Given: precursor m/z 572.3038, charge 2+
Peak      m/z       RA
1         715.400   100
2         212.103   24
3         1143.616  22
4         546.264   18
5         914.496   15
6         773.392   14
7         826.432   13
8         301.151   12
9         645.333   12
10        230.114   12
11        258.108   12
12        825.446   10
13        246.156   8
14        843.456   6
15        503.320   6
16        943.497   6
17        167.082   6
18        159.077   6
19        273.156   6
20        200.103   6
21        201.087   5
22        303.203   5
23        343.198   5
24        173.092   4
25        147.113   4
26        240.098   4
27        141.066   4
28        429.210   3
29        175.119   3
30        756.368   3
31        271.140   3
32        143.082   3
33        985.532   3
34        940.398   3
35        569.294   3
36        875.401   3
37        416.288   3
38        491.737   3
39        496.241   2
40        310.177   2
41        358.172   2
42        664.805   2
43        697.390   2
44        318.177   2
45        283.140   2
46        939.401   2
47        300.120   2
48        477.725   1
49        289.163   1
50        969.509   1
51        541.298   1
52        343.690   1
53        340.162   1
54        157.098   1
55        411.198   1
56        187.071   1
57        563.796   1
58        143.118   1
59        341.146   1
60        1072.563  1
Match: ASAAQPDSIGVK
Posterior probability: 99%
Not ruled out: n/a
Mods: none; Matched intensity: 64%; Protein match: E3 ubiquitin/ISG15 ligase TRIM25 (Trim25, Q3U3X7); Location: 431-442; Organism: Mus musculus; Precursor neutral mass: 1142.593 Da
Fragment ions:
- 141.066: b2-H2O
- 143.082: int(AA)
- 147.113: y1
- 157.098: int(GV)
- 159.077: b2
- 200.103: int(AQ)
- 212.103: b3-H2O
- 230.114: b3
- 271.140: int(AAQ)
- 273.156: a4
- 283.140: b4-H2O
- 300.120: int(PDS)
- 301.151: b4
- 303.203: y3
- 341.146: int(QPD)
- 358.172: int(SAAQ)
- 411.198: b5-H2O
- 416.288: y4
- 429.210: b5
- 503.320: y5
- 563.796: parent-NH3 2+
- 569.294: int(PDSIGV)
- 697.390: y7-H2O
- 715.400: y7
- 825.446: y8-H2O
- 826.432: y8-NH3
- 843.456: y8
- 914.496: y9
- 985.532: y10
- 1072.563: y11

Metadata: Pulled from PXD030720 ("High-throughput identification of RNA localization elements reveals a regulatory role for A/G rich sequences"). Source organism: Mus musculus. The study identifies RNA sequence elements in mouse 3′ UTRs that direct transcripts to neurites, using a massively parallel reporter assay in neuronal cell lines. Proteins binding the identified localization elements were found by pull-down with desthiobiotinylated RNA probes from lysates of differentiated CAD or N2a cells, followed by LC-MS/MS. Sample details: material: RNA pull-down eluate from differentiated neuronal cell lysate; extract: desthiobiotinylated RNA affinity purification. The protein sample was treated with trypsin for digestion. Data acquired on Q Exactive HF. Fragments with a clear isotope pattern were recalculated as singly charged ions.